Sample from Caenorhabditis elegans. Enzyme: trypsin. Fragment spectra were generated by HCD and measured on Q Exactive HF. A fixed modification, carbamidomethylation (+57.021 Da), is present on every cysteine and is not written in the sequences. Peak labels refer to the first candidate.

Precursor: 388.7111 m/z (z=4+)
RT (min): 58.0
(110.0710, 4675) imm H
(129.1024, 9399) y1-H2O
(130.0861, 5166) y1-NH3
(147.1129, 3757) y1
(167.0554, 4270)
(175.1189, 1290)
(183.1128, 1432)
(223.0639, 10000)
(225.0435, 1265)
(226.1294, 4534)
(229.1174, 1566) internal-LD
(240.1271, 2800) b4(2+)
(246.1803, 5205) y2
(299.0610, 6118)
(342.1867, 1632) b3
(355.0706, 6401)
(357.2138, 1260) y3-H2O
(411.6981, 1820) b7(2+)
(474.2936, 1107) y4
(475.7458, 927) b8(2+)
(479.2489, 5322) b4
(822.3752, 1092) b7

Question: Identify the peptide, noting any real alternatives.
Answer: {"RQGHLDDKQVEVK": 0.99}

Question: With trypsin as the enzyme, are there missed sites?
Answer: n = 2; after R1 and K8.